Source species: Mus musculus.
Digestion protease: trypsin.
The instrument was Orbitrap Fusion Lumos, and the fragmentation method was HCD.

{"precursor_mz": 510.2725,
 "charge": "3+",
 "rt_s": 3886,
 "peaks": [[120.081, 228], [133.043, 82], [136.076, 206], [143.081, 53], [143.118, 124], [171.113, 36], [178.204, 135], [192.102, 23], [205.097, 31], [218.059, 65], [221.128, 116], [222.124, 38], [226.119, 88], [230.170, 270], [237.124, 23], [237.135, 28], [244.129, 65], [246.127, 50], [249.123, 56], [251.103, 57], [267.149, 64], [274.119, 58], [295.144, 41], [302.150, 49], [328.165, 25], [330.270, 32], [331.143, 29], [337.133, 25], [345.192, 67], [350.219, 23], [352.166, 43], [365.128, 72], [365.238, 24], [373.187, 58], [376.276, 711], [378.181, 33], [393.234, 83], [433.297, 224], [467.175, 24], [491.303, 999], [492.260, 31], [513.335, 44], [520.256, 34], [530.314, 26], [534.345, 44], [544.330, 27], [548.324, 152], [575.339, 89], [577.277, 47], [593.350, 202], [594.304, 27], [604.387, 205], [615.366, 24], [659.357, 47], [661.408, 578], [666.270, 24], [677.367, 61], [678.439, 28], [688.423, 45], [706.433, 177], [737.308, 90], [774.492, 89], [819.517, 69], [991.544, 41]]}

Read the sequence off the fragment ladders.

With a charge of 3+, the precursor at m/z 510.2725 amounts to 1527.796 Da as a neutral molecule.

Here is the y series, read from the C-terminus and starting from water plus a proton (19.018):
y1 376.276: +357.258 = K(+229.16)
y2 491.303: +115.027 = D
y3 604.387: +113.084 = L/I
y4 661.408: +57.021 = G
y5 774.492: +113.084 = L/I
y7 991.544: +217.052 = maybe C(+57.02) + G; order not shown
End of the y ladder to MH+: 537.26 = an unresolved gap

The b-ion series, read from the N-terminus, with a start of 1.007 (one proton):
b2 143.081: +142.074 = perhaps A + A
b3 244.129: +101.048 = T

From b 244.129, y 991.544 and the neutral mass: 294.14 = perhaps F + F

The steps fix [142.074]T[294.14][217.052]LGLDK(tmt), where a mass stands for residues that they leave open. L is written for L/I.

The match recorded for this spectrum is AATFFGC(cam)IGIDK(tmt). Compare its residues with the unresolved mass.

AA accounts for the 142.074 gap (calc. 142.074).
FF accounts for the 294.14 gap (calc. 294.137).
GC(cam) accounts for the 217.052 gap (calc. 217.052).
Peptide mass: 1527.796 Da (calculated).

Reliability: 99%
What each peak is:
m/z 120.081: immonium F
m/z 133.043: immonium C(cam)
m/z 143.081: b2
m/z 143.118: int. IG-CO
m/z 171.113: int. IG
m/z 205.097: int. FG
m/z 218.059: int. GC(cam)
m/z 221.128: int. TF-CO
m/z 226.119: b3-H2O
m/z 230.170: cleaved tag
m/z 244.129: b3
m/z 249.123: int. TF
m/z 267.149: int. FF-CO
m/z 295.144: int. FF
m/z 331.143: int. GC(cam)I
m/z 352.166: int. FFG
m/z 365.128: int. FGC(cam)
m/z 373.187: b4-H2O
m/z 376.276: y1
m/z 491.303: y2
m/z 520.256: b5-H2O
m/z 577.277: b6-H2O
m/z 604.387: y3
m/z 661.408: y4
m/z 737.308: b7-H2O
m/z 774.492: y5
m/z 991.544: y7